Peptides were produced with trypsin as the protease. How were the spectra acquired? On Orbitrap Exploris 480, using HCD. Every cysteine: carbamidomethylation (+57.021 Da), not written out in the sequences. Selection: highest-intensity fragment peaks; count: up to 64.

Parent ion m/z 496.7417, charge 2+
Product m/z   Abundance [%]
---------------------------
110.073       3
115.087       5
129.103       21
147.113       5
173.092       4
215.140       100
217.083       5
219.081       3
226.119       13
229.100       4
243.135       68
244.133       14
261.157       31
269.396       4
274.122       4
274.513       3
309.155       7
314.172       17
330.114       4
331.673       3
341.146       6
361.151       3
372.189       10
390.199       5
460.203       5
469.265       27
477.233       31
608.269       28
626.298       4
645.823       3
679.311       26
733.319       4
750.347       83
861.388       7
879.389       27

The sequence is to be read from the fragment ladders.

Precursor: m/z 496.7417; charge: 2+; neutral mass: 991.469 Da.

From a start of water plus a proton (19.018), the y ions read from the C-terminal end:
y1 147.113: +128.095 = K
y2 261.157: +114.044 = N
y3 390.199: +129.042 = E
y5 608.269: +218.070 = a gap that may be A + M(+15.99), or M + S (this step gives no order)
y6 679.311: +71.042 = A
y7 750.347: +71.036 = A
y8 879.389: +129.042 = E
Last y ion to MH+: 113.09 = L/I

Stepping through the b ions from the N-terminus, beginning from a proton (1.007):
b2 243.135: +242.128 = a gap that may be E + L/I, or K + N (this step gives no order)
b3 314.172: +71.037 = A

The steps fix LEAA<218.070>ENK, where a mass stands for residues that they leave open. Mass does not tell L from I, so L stands for either.

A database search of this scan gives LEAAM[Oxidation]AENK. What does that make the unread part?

218.070 Da is M[Oxidation]A, whose residues add up to 218.073.
Calculated mass 991.464 Da; observed 991.469 Da.

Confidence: high
Labelled peaks: 129.103 y1-H2O | 147.113 y1 | 215.140 a2 | 219.081 internal AM[Oxidation] | 243.135 b2 | 244.133 y2-NH3 | 261.157 y2 | 314.172 b3 | 372.189 y3-H2O | 390.199 y3 | 608.269 y5 | 679.311 y6 | 733.319 y7-NH3 | 750.347 y7 | 861.388 y8-H2O | 879.389 y8